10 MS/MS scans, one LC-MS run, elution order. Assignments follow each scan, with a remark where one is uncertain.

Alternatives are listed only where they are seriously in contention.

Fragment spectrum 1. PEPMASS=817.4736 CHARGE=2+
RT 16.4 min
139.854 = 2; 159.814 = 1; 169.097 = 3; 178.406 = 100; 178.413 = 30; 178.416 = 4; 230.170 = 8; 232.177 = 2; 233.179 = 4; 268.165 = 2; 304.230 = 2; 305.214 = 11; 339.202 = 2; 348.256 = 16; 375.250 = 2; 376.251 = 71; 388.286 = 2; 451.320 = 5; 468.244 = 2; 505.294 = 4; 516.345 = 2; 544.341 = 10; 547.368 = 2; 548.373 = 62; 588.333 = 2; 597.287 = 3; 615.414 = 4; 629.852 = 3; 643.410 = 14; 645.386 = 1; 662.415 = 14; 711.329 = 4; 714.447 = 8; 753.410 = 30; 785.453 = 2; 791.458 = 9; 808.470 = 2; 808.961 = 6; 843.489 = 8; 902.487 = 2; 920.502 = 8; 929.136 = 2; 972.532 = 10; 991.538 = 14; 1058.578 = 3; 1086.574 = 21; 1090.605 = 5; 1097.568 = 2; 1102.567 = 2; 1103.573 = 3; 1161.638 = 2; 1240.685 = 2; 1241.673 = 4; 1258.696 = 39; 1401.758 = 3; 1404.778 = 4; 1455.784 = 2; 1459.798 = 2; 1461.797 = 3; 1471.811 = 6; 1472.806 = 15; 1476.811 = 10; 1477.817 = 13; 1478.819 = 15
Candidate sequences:
1) [+304.2071]-APAVAEENPK[+304.2071], 0.99
Taxon: Homo sapiens
Fragment assignments: 451.320 = y1, 548.373 = y2, 662.415 = y3, 791.458 = y4, 920.502 = y5, 991.538 = y6, 1090.605 = y7, 1161.638 = y8, 1258.696 = y9, 629.852 = y9 2+, 376.251 = b1, 544.341 = b3, 643.410 = b4, 714.447 = b5, 843.489 = b6, 972.532 = b7, 1086.574 = b8, 645.386 = y3-NH3, 902.487 = y5-H2O, 1240.685 = y9-H2O, 1241.673 = y9-NH3, 348.256 = a1, 516.345 = a3, 615.414 = a4, 1058.578 = a8, 808.470 = prec-H2O 2+, 808.961 = prec-NH3 2+, 169.097 = int. PA, 268.165 = int. PAV, 339.202 = int. PAVA, 468.244 = int. PAVAE, 597.287 = int. PAVAEE, 305.214 = cleaved tag

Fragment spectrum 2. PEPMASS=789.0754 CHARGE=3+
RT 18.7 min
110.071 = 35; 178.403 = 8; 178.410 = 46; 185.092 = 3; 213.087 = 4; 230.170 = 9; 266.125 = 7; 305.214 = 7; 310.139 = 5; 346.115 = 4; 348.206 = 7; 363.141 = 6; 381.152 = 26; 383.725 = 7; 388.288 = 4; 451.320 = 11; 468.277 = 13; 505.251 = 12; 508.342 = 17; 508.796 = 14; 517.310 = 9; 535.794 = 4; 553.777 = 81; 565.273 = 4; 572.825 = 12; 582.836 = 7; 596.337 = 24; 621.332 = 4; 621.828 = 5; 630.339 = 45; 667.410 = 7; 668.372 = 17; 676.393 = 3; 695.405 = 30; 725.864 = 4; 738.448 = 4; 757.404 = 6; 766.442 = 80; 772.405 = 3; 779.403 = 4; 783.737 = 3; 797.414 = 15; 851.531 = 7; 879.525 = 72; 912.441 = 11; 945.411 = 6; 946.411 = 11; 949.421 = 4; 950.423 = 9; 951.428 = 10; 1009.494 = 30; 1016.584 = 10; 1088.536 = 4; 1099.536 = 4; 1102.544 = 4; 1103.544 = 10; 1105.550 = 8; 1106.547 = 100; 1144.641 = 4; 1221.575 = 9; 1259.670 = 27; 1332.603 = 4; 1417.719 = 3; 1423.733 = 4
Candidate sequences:
1) [+304.2071]-YQVAIHQDPPDEC[+57.0215]GK[+304.2071], 0.99
Taxon: Homo sapiens
Fragment assignments: 451.320 = y1, 508.342 = y2, 668.372 = y3, 797.414 = y4, 912.441 = y5, 1009.494 = y6, 505.251 = y6 2+, 1106.547 = y7, 553.777 = y7 2+, 1221.575 = y8, 468.277 = b1, 596.337 = b2, 695.405 = b3, 766.442 = b4, 879.525 = b5, 1016.584 = b6, 508.796 = b6 2+, 1144.641 = b7, 572.825 = b7 2+, 1259.670 = b8, 630.339 = b8 2+, 779.403 = y4-H2O, 1088.536 = y7-H2O, 1332.603 = y9-NH3, 621.332 = b8-H2O 2+, 621.828 = b8-NH3 2+, 667.410 = a3, 738.448 = a4, 851.531 = a5, 185.092 = int. DP-CO, 213.087 = int. DP, 266.125 = int. HQ, 310.139 = int. DPP, 381.152 = int. HQD, 110.071 = imm. H, 305.214 = cleaved tag

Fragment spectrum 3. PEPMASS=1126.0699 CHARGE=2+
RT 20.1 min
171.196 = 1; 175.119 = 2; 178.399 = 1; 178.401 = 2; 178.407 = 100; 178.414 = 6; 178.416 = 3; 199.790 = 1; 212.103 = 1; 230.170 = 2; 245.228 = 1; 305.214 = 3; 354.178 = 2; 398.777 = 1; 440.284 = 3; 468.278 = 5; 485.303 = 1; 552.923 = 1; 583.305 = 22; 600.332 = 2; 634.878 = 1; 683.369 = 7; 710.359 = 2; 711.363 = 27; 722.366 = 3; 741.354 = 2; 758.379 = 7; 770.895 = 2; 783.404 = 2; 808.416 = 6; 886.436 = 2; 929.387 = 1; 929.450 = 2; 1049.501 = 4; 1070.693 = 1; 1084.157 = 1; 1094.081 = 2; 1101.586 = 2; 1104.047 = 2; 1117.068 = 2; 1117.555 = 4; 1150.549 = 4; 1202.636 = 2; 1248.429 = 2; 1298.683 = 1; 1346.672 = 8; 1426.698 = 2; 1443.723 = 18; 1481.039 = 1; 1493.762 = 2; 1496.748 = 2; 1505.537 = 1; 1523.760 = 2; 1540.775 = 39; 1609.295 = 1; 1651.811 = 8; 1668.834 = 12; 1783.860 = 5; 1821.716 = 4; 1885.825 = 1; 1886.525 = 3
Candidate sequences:
1) [+304.2071]-YDQPPPVTYQPQQTER, 0.99
Taxon: Homo sapiens
Fragment assignments: 175.119 = y1, 758.379 = y6, 886.436 = y7, 1049.501 = y8, 1150.549 = y9, 1346.672 = y11, 1443.723 = y12, 722.366 = y12 2+, 1540.775 = y13, 770.895 = y13 2+, 1668.834 = y14, 1783.860 = y15, 468.278 = b1, 583.305 = b2, 711.363 = b3, 808.416 = b4, 1101.586 = b7, 1202.636 = b8, 1493.762 = b10, 741.354 = y6-NH3, 1426.698 = y12-NH3, 1523.760 = y13-NH3, 1651.811 = y14-NH3, 440.284 = a1, 683.369 = a3, 1117.068 = prec-H2O 2+, 1117.555 = prec-NH3 2+, 354.178 = int. QPQ, 305.214 = cleaved tag

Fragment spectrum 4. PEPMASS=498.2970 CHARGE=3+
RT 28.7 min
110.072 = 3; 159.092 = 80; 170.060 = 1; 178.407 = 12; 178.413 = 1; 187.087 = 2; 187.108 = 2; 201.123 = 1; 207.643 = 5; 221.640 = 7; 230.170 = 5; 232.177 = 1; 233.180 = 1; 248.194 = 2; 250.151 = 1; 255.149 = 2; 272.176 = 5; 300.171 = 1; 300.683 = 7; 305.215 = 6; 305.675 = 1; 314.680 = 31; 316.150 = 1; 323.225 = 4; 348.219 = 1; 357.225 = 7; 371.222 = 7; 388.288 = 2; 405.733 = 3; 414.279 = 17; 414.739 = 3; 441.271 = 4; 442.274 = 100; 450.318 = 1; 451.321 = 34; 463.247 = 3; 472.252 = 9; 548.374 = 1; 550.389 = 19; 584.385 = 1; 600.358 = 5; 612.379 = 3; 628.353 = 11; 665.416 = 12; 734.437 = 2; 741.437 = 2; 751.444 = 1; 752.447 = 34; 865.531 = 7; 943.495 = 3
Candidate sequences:
1) [+304.2071]-HWLSDVK[+304.2071], 0.99
Taxon: Homo sapiens
Fragment assignments: 451.321 = y1, 550.389 = y2, 665.416 = y3, 752.447 = y4, 865.531 = y5, 442.274 = b1, 221.640 = b1 2+, 628.353 = b2, 314.680 = b2 2+, 741.437 = b3, 371.222 = b3 2+, 414.739 = b4 2+, 943.495 = b5, 472.252 = b5 2+, 734.437 = y4-H2O, 305.675 = b2-H2O 2+, 405.733 = b4-H2O 2+, 463.247 = b5-H2O 2+, 414.279 = a1, 600.358 = a2, 201.123 = int. LS, 272.176 = int. WL-CO, 300.171 = int. WL, 316.150 = int. LSD, 110.072 = imm. H, 159.092 = imm. W, 305.215 = cleaved tag

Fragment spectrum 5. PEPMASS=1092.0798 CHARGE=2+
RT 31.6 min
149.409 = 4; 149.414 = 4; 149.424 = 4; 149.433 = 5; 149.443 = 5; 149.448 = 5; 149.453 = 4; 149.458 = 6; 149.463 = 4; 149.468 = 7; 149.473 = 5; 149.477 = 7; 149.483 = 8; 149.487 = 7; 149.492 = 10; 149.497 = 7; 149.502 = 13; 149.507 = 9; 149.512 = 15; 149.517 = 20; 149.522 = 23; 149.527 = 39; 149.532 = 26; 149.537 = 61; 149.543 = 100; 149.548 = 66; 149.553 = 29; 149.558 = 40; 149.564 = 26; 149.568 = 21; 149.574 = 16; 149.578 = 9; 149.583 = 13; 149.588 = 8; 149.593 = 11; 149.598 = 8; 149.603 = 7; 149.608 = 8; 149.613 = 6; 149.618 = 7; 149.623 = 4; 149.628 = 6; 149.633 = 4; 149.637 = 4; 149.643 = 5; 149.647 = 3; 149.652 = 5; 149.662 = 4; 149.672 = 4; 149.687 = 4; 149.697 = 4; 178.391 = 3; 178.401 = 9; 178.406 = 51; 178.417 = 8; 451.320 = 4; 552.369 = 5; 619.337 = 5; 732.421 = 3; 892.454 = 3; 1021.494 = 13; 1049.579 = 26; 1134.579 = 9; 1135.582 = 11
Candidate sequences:
1) [+304.2071]-NAELC[+57.0215]EIPPTSDTK[+304.2071], 0.90
Taxon: Homo sapiens
Fragment assignments: 451.320 = y1, 552.369 = y2, 1049.579 = y7, 619.337 = b3, 732.421 = b4, 892.454 = b5, 1021.494 = b6, 1134.579 = b7, 1135.582 = b7 iso1

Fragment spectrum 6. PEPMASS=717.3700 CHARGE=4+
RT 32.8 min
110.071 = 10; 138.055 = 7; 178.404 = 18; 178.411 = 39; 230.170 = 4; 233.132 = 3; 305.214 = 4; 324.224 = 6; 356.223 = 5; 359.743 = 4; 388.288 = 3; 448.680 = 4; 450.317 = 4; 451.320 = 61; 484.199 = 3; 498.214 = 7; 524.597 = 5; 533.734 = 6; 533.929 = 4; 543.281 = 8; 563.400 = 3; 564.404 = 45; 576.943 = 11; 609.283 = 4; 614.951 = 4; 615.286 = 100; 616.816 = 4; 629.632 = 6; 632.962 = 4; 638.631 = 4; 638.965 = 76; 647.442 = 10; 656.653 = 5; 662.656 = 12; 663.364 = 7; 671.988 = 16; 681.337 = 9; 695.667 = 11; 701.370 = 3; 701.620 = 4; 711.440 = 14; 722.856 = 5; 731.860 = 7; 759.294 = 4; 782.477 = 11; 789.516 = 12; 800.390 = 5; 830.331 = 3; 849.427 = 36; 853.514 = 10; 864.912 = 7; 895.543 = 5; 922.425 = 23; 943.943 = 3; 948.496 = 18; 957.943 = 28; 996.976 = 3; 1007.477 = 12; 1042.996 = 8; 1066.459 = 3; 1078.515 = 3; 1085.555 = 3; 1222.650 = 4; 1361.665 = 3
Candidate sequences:
1) [+304.2071]-ATGEADVHFETHEDAVAAM[+15.9949]LK[+304.2071], 0.99
Taxon: Homo sapiens
Fragment assignments: 451.320 = y1, 564.404 = y2, 711.440 = y3, 356.223 = y3 2+, 782.477 = y4, 853.514 = y5, 663.364 = b4, 849.427 = b6, 948.496 = b7, 1085.555 = b8, 543.281 = b8 2+, 616.816 = b9 2+, 1361.665 = b10, 681.337 = b10 2+, 731.860 = b11 2+, 800.390 = b12 2+, 533.929 = b12 3+, 864.912 = b13 2+, 576.943 = b13 3+, 922.425 = b14 2+, 615.286 = b14 3+, 957.943 = b15 2+, 638.965 = b15 3+, 1007.477 = b16 2+, 671.988 = b16 3+, 1042.996 = b17 2+, 695.667 = b17 3+, 1078.515 = b18 2+, 647.442 = y3-CH4SO, 324.224 = y3-CH4SO 2+, 789.516 = y5-CH4SO, 722.856 = b11-H2O 2+, 701.370 = prec-CH4SO 4+, 110.071 = imm. H, 305.214 = cleaved tag, 701.620 = prec-CH4SO 4+ iso1

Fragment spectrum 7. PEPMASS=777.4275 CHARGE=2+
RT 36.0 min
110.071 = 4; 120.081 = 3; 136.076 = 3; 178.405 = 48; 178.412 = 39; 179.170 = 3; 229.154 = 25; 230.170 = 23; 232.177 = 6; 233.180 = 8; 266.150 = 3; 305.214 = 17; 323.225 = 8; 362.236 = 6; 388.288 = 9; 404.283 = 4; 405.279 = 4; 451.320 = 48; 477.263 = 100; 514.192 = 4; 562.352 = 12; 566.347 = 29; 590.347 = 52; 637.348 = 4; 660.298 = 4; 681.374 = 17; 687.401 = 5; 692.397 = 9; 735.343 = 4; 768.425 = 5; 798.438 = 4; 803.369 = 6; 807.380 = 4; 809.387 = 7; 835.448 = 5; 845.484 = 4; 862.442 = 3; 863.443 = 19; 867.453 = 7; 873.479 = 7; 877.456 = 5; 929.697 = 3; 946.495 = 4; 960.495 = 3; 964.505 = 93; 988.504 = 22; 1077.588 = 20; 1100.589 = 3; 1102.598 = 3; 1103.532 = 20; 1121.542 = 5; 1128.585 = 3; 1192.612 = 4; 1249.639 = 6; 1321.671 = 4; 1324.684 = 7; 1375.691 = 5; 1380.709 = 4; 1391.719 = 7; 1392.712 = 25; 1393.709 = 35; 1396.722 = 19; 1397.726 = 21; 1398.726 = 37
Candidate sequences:
1) [+304.2071]-GDIPWDDK[+304.2071], 0.99
Taxon: Homo sapiens
Fragment assignments: 451.320 = y1, 566.347 = y2, 681.374 = y3, 867.453 = y4, 964.505 = y5, 1077.588 = y6, 1192.612 = y7, 362.236 = b1, 477.263 = b2, 590.347 = b3, 687.401 = b4, 873.479 = b5, 988.504 = b6, 1103.532 = b7, 946.495 = y5-H2O, 562.352 = a3, 845.484 = a5, 768.425 = prec-H2O 2+, 514.192 = int. PWDD, 305.214 = cleaved tag

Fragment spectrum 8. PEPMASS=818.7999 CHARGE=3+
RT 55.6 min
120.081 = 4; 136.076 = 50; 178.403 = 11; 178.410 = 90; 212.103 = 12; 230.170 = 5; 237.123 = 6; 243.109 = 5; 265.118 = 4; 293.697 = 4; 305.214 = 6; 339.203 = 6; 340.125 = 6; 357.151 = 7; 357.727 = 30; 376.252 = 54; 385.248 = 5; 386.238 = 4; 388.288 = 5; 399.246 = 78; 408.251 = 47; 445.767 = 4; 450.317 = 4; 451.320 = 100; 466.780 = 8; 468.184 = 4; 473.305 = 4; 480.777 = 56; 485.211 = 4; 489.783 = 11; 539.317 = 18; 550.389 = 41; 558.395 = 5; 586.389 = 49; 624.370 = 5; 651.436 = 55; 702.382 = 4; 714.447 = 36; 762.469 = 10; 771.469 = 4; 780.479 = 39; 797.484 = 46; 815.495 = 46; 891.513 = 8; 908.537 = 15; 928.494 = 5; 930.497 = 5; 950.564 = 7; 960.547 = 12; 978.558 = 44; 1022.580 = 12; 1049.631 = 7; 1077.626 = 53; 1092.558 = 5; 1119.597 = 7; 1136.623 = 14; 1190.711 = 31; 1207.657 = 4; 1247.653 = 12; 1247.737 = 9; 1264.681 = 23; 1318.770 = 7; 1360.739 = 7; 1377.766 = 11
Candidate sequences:
1) [+304.2071]-APIQTYVLGANNQETVK[+304.2071], 0.99
Taxon: Homo sapiens
Fragment assignments: 451.320 = y1, 550.389 = y2, 651.436 = y3, 780.479 = y4, 908.537 = y5, 1022.580 = y6, 1136.623 = y7, 1207.657 = y8, 1264.681 = y9, 1377.766 = y10, 376.252 = b1, 473.305 = b2, 586.389 = b3, 714.447 = b4, 815.495 = b5, 978.558 = b6, 1077.626 = b7, 1190.711 = b8, 1247.737 = b9, 1318.770 = b10, 762.469 = y4-H2O, 891.513 = y5-NH3, 445.767 = y5-H2O 2+, 1119.597 = y7-NH3, 1247.653 = y9-NH3, 1360.739 = y10-NH3, 797.484 = b5-H2O, 960.547 = b6-H2O, 558.395 = a3, 950.564 = a6, 1049.631 = a7, 237.123 = int. TY-CO, 243.109 = int. NQ, 265.118 = int. TY, 339.203 = int. PIQ, 357.151 = int. NNQ, 702.382 = int. PIQTYV, 136.076 = imm. Y, 305.214 = cleaved tag

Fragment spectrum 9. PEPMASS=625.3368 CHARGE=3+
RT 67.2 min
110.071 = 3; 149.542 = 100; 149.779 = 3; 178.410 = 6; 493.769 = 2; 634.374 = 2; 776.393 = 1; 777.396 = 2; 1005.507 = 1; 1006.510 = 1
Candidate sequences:
1) [+304.2071]-ELSHVDLPEDFLR, 0.60
Fragment assignments: 776.393 = y6, 634.374 = b3, 110.071 = imm. H

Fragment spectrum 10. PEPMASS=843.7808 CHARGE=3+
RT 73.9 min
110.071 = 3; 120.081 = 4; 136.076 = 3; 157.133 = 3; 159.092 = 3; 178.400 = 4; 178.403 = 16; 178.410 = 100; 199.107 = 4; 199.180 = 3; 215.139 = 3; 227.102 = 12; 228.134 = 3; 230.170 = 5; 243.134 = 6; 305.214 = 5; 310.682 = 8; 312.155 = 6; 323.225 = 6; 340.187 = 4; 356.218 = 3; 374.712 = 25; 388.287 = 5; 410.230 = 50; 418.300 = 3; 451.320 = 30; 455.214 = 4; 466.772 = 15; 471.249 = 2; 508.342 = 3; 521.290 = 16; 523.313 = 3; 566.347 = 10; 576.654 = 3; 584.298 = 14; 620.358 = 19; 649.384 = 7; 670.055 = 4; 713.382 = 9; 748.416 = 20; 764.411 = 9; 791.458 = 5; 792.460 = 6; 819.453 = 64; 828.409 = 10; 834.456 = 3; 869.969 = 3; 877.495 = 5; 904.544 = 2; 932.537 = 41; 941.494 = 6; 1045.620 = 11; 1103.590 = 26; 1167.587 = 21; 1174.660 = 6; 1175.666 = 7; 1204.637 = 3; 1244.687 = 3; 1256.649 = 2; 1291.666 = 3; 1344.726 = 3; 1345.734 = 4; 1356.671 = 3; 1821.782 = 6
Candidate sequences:
1) [+304.2071]-SEVQAIIESTPELDM[+15.9949]DK[+304.2071], 0.99
Taxon: Homo sapiens
Fragment assignments: 451.320 = y1, 566.347 = y2, 713.382 = y3, 828.409 = y4, 941.494 = y5, 471.249 = y5 2+, 1167.587 = y7, 584.298 = y7 2+, 521.290 = b2, 620.358 = b3, 748.416 = b4, 819.453 = b5, 932.537 = b6, 1045.620 = b7, 1174.660 = b8, 649.384 = y3-CH4SO, 764.411 = y4-CH4SO, 877.495 = y5-CH4SO, 1103.590 = y7-CH4SO, 1204.637 = y8-CH4SO, 1291.666 = y9-CH4SO, 1344.726 = b10-H2O, 791.458 = a5, 904.544 = a6, 199.107 = int. TP, 215.139 = int. IE-CO, 227.102 = int. PE, 228.134 = int. VQ, 243.134 = int. IE, 340.187 = int. PEL, 356.218 = int. IIE, 455.214 = int. PELD, 305.214 = cleaved tag, 1175.666 = b8 iso1, 1345.734 = b10-H2O iso1

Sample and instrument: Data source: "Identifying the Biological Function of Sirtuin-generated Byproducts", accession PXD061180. Derived from Homo sapiens. The sample: strain: HCT116; material: cell lysate; extract: soluble fraction after 48-58 °C heat gradient; multiplexed treatments: water control, O-acetyl-ADP-ribose, ADP-ribose, nicotinamide, NAD, AMP (1 mM each). The digestion used trypsin. Instrument: Orbitrap Fusion Lumos (fragmentation by HCD).